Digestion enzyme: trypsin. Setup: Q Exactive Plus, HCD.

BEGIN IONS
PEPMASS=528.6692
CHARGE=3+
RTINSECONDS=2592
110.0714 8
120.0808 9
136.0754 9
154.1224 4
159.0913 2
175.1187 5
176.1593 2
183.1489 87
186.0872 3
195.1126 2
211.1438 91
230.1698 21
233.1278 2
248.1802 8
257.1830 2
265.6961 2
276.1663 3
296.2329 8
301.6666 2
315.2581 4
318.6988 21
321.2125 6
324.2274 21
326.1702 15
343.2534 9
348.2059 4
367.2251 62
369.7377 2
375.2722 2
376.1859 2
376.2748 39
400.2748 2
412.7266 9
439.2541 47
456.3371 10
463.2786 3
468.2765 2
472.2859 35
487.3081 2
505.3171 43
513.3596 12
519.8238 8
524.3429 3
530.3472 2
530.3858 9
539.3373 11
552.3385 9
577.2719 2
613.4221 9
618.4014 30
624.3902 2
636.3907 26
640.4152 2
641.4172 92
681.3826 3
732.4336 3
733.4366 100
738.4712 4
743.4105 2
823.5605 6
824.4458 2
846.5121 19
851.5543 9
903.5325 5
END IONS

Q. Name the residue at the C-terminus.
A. Lysine, i.e. K.

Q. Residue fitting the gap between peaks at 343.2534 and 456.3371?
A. The spacing of 113.0837 matches leucine or isoleucine (L/I), whose residue mass is 113.0841.

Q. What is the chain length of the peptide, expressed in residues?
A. It has 10 residues.

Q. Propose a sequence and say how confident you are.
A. {"[+229.1629]-IIGQPIPPYK[+229.1629]": "confident"}

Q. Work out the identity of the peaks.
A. 136.0754 Y immonium, 183.1489 int. PI-CO, 186.0872 int. GQ, 195.1126 int. PP, 211.1438 int. PI, 230.1698 tag ion, 315.2581 a(1), 318.6988 y(3)++, 343.2534 b(1), 367.2251 y(4)++, 376.2748 y(1), 456.3371 b(2), 513.3596 b(3), 539.3373 y(2), 613.4221 a(4), 624.3902 b(4)-NH3, 636.3907 y(3), 641.4172 b(4), 733.4366 y(4), 738.4712 b(5), 823.5605 a(6), 851.5543 b(6)

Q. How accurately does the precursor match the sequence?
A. We calculate m/z 528.6690, so the error is +0.3 ppm.